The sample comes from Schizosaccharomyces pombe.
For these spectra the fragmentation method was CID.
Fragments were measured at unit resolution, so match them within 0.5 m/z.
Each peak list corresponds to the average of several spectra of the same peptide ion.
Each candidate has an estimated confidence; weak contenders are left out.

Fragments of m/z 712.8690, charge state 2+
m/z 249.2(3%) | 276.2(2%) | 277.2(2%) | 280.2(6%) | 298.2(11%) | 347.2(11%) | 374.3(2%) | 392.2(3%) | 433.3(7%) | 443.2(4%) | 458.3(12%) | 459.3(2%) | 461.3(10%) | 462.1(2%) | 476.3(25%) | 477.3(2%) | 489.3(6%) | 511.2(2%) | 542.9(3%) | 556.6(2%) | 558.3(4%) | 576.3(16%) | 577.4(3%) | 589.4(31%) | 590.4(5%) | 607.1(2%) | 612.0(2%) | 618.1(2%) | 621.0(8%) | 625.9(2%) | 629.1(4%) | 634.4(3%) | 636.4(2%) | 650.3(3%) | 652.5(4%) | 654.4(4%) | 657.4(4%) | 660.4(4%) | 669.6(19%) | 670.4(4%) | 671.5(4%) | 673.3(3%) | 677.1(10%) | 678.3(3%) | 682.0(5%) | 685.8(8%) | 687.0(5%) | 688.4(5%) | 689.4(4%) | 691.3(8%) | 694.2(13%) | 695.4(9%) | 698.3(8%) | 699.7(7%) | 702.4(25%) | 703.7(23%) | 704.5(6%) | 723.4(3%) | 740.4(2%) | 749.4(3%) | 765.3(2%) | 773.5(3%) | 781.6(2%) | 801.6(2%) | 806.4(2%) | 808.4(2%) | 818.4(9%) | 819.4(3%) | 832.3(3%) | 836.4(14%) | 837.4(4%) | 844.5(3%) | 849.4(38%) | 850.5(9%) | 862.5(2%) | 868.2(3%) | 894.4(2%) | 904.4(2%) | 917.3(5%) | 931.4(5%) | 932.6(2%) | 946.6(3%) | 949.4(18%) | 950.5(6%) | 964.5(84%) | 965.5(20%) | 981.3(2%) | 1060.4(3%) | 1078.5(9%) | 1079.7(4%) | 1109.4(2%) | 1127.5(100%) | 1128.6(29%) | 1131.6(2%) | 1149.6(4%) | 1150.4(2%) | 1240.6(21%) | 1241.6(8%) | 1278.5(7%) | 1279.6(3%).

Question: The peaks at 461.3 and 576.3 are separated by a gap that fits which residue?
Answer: gap=115.0; residue=aspartate (D); residue mass=115.0

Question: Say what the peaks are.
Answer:
ion	m/z
y2 +EK	276.2
y3 +A	347.2
y4 +E	476.3
y5 +I	589.4
y6 +L	702.4
y7 +F	849.4
y8 +D	964.5
y9 +Y	1127.5
y10 +I	1240.6
y10++	621.0
y11++ +P	669.6
b3 +SPI	298.2
b4 +Y	461.3
b5 +D	576.3
b6 +F	723.4
b7 +L	836.4
b8 +I	949.4
b9 +E	1078.5
b10 +A	1149.6
y4-H2O	458.3
b3-H2O	280.2
b4-H2O	443.2
b5-H2O	558.3
b7-H2O	818.4
b8-H2O	931.4
b10-H2O	1131.6
a4	433.3
a7	808.4
p-H2O++	703.7
b4 M+1	462.1
y4 M+1	477.3
b5 M+1	577.4
y5 M+1	590.4
b7-H2O M+1	819.4
b7 M+1	837.4
y7 M+1	850.5
b8-H2O M+1	932.6
b8 M+1	950.5
y8 M+1	965.5
b9 M+1	1079.7
y9 M+1	1128.6
b10 M+1	1150.4
y10 M+1	1241.6

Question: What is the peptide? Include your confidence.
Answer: SPIYDFLIEAEK (secure)

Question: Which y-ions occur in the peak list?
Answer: y2, y3, y4, y5, y6, y7, y8, y9, y10 and y11.